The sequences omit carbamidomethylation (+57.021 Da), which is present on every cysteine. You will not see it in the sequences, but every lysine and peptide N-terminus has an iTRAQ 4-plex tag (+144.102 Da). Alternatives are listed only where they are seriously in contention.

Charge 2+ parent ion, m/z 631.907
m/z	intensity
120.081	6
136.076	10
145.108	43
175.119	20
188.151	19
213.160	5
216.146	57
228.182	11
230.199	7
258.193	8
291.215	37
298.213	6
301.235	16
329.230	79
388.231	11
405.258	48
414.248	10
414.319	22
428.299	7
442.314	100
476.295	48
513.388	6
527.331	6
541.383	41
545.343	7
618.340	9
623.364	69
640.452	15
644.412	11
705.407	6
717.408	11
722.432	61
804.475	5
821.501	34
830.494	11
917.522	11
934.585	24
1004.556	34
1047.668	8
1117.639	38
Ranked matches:
* AILVVFANK (99%)
Modified residues: only the fixed ones
Formula: C55[13C]6H103N13[15N]2O13
Theoretical neutral mass: 1261.8002 Da
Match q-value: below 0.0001
Source protein: ADP-ribosylation factor-like protein 1 (Arl1, P61211)
Location: 119-127
Protein's organism: Mus musculus
Observed mass: 1261.799 Da
Order not fixed by the main ion series: none
What each peak is:
291.215 → y1
405.258 → y2
476.295 → y3
623.364 → y4
722.432 → y5
821.501 → y6
934.585 → y7
1047.668 → y8
216.146 → b1
329.230 → b2
442.314 → b3
541.383 → b4
640.452 → b5
388.231 → y2-17
705.407 → y5-17
804.475 → y6-17
188.151 → a1
301.235 → a2
414.319 → a3
513.388 → a4
213.160 → internal LV
120.081 → imm(F)
145.108 → intact tag

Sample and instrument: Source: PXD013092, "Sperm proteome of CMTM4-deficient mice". Derived from Mus musculus. Experimental condition: material: sperm; itraq mix: Cmtm4 knockout and wild type. Proteins were proteolysed with trypsin. Measurements were performed with Q Exactive as the instrument.